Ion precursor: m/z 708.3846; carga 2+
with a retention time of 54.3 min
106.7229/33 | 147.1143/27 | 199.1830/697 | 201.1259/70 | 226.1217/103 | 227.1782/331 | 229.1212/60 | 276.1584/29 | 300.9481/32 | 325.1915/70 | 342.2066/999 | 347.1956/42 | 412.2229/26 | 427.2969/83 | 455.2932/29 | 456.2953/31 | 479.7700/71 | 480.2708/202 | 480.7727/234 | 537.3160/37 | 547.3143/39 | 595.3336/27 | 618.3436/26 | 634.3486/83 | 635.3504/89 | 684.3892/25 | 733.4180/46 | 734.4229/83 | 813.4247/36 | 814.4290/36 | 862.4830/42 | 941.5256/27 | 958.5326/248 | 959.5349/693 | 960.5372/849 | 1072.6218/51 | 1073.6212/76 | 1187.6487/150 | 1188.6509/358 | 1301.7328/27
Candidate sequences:
* IEQWQIMLQAR, probability 60%
* another sequence or form, probability 40%
Peak labels: {"y5+": 618.34}

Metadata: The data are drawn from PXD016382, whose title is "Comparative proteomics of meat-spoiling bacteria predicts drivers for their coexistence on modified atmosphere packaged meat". Digested with trypsin. Spectra were recorded on Q Exactive HF-X using HCD fragmentation.